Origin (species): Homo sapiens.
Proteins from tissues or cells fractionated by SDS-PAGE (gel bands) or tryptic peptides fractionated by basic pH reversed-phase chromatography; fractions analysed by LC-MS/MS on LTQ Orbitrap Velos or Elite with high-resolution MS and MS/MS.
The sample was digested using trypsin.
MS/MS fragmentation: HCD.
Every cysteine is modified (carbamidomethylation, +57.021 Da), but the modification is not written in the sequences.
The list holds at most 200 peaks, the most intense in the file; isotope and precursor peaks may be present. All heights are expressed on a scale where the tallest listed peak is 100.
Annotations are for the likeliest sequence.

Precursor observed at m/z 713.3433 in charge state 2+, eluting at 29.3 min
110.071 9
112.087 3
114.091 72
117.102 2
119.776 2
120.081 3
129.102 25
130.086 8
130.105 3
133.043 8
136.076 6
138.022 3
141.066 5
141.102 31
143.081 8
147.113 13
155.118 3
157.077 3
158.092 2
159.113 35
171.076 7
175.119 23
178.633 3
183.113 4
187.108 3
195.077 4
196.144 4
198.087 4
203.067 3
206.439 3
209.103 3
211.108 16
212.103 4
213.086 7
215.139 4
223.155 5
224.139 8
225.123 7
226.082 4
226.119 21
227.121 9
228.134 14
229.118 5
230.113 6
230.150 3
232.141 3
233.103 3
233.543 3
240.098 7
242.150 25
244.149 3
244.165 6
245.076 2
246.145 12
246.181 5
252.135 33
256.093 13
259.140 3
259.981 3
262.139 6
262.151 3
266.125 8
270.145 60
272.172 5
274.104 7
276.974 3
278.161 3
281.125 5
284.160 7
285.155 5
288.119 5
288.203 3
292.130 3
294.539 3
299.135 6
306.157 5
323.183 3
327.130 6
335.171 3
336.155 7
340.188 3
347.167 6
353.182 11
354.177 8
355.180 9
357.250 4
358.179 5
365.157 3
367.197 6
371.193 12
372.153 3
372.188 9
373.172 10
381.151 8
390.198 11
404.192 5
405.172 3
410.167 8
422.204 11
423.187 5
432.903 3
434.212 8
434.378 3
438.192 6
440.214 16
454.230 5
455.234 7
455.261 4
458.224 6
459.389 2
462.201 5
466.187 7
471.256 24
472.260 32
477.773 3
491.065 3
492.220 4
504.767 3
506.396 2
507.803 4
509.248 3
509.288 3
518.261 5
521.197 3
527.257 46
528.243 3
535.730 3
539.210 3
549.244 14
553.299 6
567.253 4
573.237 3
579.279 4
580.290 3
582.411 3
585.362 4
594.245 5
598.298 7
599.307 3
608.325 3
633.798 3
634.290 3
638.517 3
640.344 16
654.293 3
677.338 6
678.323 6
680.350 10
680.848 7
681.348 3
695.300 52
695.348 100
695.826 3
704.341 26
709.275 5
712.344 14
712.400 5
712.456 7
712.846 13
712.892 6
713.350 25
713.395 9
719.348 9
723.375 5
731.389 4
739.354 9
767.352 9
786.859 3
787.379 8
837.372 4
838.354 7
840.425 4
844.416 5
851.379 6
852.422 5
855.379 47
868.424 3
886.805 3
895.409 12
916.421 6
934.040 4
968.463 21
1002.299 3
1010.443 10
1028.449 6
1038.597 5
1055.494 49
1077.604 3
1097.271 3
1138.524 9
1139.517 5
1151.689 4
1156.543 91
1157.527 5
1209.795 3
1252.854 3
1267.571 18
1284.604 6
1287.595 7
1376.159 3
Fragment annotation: y1 +K = 147.113 | y2 +D = 262.139 | y3 +Q = 390.198 | y4 +H = 527.257 | y5 +A = 598.298 | y6 +P = 695.348 | y7 +C = 855.379 | y8 +L = 968.463 | y9 +S = 1055.494 | y10 +T = 1156.543 | y11 +Q = 1284.604 | b2 +(+42.01)-VQ = 270.145 | b3 +T = 371.193 | b4 +S = 458.224 | y1-H2O = 129.102 | y1-NH3 = 130.086 | y3-H2O = 372.188 | y3-NH3 = 373.172 | y4-H2O = 509.248 | y5-H2O = 580.290 | y6-H2O = 677.338 | y6-NH3 = 678.323 | y7-H2O = 837.372 | y7-NH3 = 838.354 | y10-H2O = 1138.524 | y11-NH3 = 1267.571 | y11-H2O++ = 633.798 | y11-NH3++ = 634.290 | b2-H2O = 252.135 | b3-H2O = 353.182 | b4-H2O = 440.214 | b5-H2O = 553.299 | a1 = 114.091 | a2 = 242.150 | prec-H2O++ = 704.341 | internal AH = 209.103 | internal QT-H2O = 212.103 | internal QT = 230.113 | internal HQ = 266.125 | internal PAH = 306.157 | internal HQD = 381.151 | internal PAHQ = 434.212 | internal TSLC = 462.201 | internal CPAH = 466.187 | internal PAHQD = 549.244 | immonium H = 110.071 | immonium C(cam) = 133.043 | y1-H2O isotope = 130.105 | y10-H2O isotope = 1139.517
Leading candidate: (+42.01)-VQTSLCPAHQDK (near certain)
Modifications: acetylation on the N-terminus
Elemental formula: C59H96N18O21S
Precursor mass error: +0.2 ppm
Share of listed intensity explained: 47%
Cleavages seen: 11 of 11